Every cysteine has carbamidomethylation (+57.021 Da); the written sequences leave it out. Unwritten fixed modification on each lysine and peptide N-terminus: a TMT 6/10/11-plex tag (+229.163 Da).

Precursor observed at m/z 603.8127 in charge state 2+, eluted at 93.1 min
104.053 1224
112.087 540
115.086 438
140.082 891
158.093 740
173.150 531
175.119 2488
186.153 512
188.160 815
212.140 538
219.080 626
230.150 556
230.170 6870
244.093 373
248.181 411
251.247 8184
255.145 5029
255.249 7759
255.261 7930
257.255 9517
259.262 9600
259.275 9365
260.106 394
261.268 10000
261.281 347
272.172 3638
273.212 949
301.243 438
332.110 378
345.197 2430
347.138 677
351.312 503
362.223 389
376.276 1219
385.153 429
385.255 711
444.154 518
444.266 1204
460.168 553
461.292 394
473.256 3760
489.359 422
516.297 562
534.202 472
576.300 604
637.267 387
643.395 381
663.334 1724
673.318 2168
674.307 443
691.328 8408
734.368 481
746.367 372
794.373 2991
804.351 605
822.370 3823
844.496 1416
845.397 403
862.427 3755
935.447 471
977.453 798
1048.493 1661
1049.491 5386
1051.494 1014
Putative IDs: {"DQMSMIPR": "almost certain, 99%"}
Calculated mass: 1205.6100 Da
Share of listed intensity explained: 38%
Cleavages seen: 6 of 7
Species: Mytilus galloprovincialis
Observed mass: 1205.611 Da
Fragment assignments: 175.119 y(1), 272.172 y(2), 385.255 y(3), 516.297 y(4), 734.368 y(6), 862.427 y(7), 345.197 b(1), 473.256 b(2), 691.328 b(4), 822.370 b(5), 935.447 b(6), 158.093 y(1)-NH3, 255.145 y(2)-NH3, 845.397 y(7)-NH3, 673.318 b(4)-H2O, 674.307 b(4)-NH3, 804.351 b(5)-H2O, 576.300 a(3), 663.334 a(4), 794.373 a(5), 347.138 internal-QMS, 104.053 Imm-M, 112.087 Imm-R-NH3, 230.170 intact tag

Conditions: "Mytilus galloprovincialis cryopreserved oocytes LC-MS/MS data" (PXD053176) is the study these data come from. The analysed material came from Mytilus galloprovincialis. Experimental condition: material: oocytes; multiplexed conditions: seawater control, DMSO 1.5 M, ethylene glycol 1.5 M, each cryoprotectant with flash freezing or monitored slow freezing; fraction: 4. The protease used was trypsin. The experiment used LTQ Orbitrap Elite as its mass spectrometer.